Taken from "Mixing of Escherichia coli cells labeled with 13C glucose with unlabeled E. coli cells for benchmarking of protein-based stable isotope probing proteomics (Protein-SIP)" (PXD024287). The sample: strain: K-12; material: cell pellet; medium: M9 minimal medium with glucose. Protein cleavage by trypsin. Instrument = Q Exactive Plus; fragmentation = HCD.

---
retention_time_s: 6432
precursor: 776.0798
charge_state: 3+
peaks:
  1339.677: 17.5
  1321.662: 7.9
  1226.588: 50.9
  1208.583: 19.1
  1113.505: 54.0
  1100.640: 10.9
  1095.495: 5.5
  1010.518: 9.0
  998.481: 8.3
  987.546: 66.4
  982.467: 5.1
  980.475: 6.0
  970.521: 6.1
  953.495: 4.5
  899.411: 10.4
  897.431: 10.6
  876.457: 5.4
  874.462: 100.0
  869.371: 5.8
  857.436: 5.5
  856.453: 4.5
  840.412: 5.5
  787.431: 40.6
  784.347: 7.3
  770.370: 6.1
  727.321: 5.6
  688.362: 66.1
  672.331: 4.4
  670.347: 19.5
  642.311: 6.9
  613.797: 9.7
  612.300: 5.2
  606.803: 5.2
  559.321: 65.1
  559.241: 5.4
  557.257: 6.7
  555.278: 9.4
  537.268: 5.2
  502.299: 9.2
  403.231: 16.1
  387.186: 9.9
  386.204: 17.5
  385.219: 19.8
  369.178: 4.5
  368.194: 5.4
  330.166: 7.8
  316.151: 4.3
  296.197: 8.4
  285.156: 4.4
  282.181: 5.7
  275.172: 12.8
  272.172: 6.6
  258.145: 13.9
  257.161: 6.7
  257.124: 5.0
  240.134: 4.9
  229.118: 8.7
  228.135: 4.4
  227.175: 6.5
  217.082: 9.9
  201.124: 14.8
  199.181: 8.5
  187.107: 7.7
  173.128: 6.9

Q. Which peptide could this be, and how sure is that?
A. TDLGPASQEVDLIISVEGVQQK
Certainty: 99%
Also possible: none close

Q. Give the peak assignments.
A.
874.46 y8
987.55 y9
688.36 y6
559.32 y5
1113.51 b11
1226.59 b12
787.43 y7
385.22 y3-18
670.35 y6-18
1208.58 b12-18
386.20 y3-17
1339.68 b13
403.23 y3
201.12 internal IS
258.15 y2-17
275.17 y2
1100.64 y10
899.41 b9
387.19 b4
217.08 b2
555.28 b6
502.30 y4
229.12 internal DL
199.18 internal LI-28
998.48 b10
1321.66 b13-18
330.17 b3
187.11 internal SV
173.13 internal IS-28
642.31 b7
257.16 y2-18
227.18 internal LI
770.37 b8
970.52 y18(2+)
980.48 b10-18
1095.50 b11-18
857.44 y8-17
537.27 b6-18
612.30 internal PASQEV
257.12 internal QQ
856.45 y8-18
369.18 b4-18
285.16 internal GVQ
228.14 internal VQ
316.15 internal SVE

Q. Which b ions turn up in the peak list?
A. b2, b3, b4, b6, b7, b8, b9, b10, b11, b12 and b13.

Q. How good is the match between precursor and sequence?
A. The m/z should be 776.0761 in theory, so the error is +4.8 ppm.